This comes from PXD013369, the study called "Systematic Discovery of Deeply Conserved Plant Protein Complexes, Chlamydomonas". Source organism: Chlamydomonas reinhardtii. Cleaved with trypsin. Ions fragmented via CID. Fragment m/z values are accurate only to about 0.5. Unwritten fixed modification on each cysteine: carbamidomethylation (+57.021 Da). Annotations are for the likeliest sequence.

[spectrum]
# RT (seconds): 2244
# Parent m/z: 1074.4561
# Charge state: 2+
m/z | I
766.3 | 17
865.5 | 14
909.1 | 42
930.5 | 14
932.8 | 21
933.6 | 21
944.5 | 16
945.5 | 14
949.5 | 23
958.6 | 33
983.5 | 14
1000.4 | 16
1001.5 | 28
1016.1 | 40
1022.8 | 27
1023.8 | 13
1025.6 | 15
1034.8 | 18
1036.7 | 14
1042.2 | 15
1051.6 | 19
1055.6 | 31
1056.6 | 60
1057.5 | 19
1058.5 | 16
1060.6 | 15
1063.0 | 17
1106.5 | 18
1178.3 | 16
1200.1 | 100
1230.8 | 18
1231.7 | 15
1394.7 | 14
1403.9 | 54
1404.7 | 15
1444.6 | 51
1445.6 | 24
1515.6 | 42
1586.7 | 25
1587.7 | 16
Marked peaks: b19^2+ at 909.1, b9 at 930.5, b20^2+ at 958.6, b10-H2O at 983.5, b10 at 1001.5, b21^2+ or y21-H2O^2+ at 1016.1, b15 at 1444.6, b15 iso1 at 1445.6, b16 at 1515.6, b17 at 1586.7, b17 iso1 at 1587.7
ID: VHSVSDM[Oxidation]ASAGGDDVAADDVDV
Confidence: 90%
PTMs: oxidation on M7
Formula: C85H134N24O39S
Monoisotopic mass: 2146.8961 Da
Error: +0.7 ppm
Intensity explained: 33%
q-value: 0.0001
Measured neutral mass: 2146.898 Da
Order not shown by the fragments: V1-S9, G11-V15, D21-V22